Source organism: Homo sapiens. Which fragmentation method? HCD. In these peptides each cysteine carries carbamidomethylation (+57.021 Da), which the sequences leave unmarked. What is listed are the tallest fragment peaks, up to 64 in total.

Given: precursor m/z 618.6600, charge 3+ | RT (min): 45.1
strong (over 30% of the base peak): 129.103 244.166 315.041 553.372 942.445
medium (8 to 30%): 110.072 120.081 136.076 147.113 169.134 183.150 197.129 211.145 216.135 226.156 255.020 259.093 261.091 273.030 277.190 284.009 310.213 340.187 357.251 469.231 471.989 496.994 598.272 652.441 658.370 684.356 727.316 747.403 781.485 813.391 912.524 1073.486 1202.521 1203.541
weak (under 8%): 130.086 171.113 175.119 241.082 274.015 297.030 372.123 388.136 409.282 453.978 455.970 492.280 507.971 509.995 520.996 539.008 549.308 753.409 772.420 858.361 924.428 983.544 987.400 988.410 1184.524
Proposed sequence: SKPLEEEEMEVPVLPK (99%)
Mods: none
Molecular formula: C82H136N18O28S
Error: +4.8 ppm
Matched intensity: 68%
Backbone bonds with an ion: 9 of 15
Protein match: Nuclear pore complex protein Nup153 (NUP153, P49790)
Position in protein: 459-474
Taxon: Homo sapiens
Precursor neutral mass: 1852.958 Da
Ions assigned: y5 at 553.372, y2 at 244.166, y1-18 at 129.103, b8 at 942.445, y6 at 652.441, y7 at 781.485, y5^2 at 277.190, int. VP at 197.129, b10 at 1202.521, b2 at 216.135, y3 at 357.251, int. PVL at 310.213, int. PLEEEE at 727.316, y8 at 912.524, int. PLEE at 469.231, int. PLE at 340.187, b9 at 1073.486, int. PLEEE at 598.272, y1 at 147.113, int. EM at 261.091, int. PL-28 at 183.150, int. VP-28 at 169.134, int. PL at 211.145, y2-18 at 226.156, b6 at 684.356, int. EE at 259.093, int. EE-18 at 241.082, b8-18 at 924.428, y1-17 at 130.086, int. VPVL at 409.282, b10-18 at 1184.524, int. EEE at 388.136